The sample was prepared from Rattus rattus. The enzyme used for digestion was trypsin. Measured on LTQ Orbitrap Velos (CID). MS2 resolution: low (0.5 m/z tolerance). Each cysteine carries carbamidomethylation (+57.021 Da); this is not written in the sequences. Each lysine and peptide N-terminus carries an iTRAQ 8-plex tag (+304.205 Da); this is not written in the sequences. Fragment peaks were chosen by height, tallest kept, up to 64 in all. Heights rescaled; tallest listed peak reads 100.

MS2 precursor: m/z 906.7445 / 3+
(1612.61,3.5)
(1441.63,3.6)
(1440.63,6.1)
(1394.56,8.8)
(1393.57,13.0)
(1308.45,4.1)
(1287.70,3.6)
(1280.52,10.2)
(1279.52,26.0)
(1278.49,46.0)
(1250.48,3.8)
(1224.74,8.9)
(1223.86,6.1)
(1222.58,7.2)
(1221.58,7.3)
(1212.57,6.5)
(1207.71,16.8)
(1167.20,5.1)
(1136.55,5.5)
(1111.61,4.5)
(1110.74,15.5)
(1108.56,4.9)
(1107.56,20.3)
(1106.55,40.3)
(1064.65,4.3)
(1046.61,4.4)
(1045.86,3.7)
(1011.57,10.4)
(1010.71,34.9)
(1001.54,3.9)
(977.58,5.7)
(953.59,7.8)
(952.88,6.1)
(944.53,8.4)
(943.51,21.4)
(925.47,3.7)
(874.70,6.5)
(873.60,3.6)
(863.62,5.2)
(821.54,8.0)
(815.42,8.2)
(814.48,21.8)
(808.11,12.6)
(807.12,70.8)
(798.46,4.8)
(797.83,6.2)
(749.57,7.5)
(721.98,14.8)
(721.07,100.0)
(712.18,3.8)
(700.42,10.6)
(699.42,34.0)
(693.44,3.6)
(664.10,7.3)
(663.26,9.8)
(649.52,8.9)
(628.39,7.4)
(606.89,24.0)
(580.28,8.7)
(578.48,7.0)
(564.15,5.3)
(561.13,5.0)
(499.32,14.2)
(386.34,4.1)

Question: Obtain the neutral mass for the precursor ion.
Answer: In daltons, 2717.212, from (m/z − 1.00728) × 3.

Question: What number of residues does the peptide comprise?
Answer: Residues: 22.

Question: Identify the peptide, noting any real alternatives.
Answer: GRSSESSCGLDGDYEDAELNPR (almost certain)

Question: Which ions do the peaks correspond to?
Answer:
386.34  y3
499.32  y4
578.48  b8++
606.89  b9++
628.39  y5
663.26  b10++
699.42  y6
700.42  y6 iso1
721.07  b11++
749.57  b12++
807.12  b13++
814.48  y7
815.42  y7 iso1
821.54  b5
925.47  y8-H2O
943.51  y8
944.53  y8 iso1
952.88  b15++
977.58  b7-H2O
1001.54  b16-H2O++
1010.71  b16++
1106.55  y9
1107.56  y9 iso1
1110.74  b18++
1167.20  b19++
1212.57  b9
1221.58  y10
1278.49  y11
1279.52  y11 iso1
1393.57  y12
1394.56  y12 iso1
1440.63  b11
1441.63  b11 iso1
1612.61  b13

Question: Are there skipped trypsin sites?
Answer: 1; cleavage was missed after R2.

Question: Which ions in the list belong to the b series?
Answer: b5, b8, b9, b10, b11, b12, b13, b15, b16, b18 and b19.